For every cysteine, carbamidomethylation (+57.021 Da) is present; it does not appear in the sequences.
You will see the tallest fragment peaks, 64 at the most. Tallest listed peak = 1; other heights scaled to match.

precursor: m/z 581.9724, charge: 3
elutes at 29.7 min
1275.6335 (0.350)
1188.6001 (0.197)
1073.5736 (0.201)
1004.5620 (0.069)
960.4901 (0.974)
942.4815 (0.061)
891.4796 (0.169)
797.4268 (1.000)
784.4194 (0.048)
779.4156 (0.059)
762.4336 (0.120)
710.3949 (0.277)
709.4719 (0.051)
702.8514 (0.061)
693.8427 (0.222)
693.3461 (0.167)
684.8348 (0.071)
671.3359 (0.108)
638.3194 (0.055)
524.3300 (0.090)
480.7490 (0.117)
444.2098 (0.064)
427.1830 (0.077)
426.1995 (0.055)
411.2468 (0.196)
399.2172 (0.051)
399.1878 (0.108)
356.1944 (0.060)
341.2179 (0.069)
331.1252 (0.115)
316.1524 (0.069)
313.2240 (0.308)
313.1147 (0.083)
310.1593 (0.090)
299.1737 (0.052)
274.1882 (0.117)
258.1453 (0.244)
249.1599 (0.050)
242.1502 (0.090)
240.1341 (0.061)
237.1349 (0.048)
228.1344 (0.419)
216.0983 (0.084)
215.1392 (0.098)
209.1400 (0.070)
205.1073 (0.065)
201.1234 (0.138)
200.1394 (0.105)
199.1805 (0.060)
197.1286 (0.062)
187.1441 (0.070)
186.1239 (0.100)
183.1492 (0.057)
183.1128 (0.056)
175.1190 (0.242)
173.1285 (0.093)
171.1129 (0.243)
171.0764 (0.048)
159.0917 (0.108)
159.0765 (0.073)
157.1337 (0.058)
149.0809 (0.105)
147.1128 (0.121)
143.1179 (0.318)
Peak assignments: 143.1179 a2 | 171.1129 b2 | 175.1190 y1 | 200.1394 a3 | 209.1400 internal HV-CO | 216.0983 internal QS | 228.1344 b3 | 237.1349 internal HV | 242.1502 internal IQ | 274.1882 y2 | 299.1737 internal GIQ | 313.1147 internal QSD-H2O | 313.2240 a4 | 316.1524 internal SDI | 331.1252 internal QSD | 341.2179 b4 | 356.1944 internal GGIQ | 399.2172 y7++ | 411.2468 y3 | 444.2098 internal IQSD | 480.7490 y8++ | 524.3300 y4 | 638.3194 y11++ | 671.3359 b7 | 693.3461 y12-H2O++ | 693.8427 y12-NH3++ | 710.3949 y6 | 779.4156 y7-H2O | 784.4194 b8 | 797.4268 y7 | 942.4815 y8-H2O | 960.4901 y8 | 1073.5736 y9 | 1188.6001 y10 | 1275.6335 y11
Putative IDs:
  LGGIQSDIYSEGLHVR [0.99]
Mods: none; Chemical formula: C76H122N22O25; Theoretical neutral mass: 1742.8951 Da; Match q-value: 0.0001; Neutral mass: 1742.895 Da

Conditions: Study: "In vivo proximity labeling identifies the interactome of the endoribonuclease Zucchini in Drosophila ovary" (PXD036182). Sample organism: Drosophila melanogaster. Protein digestion was performed with trypsin. Instrument = Orbitrap Eclipse; fragmentation = HCD.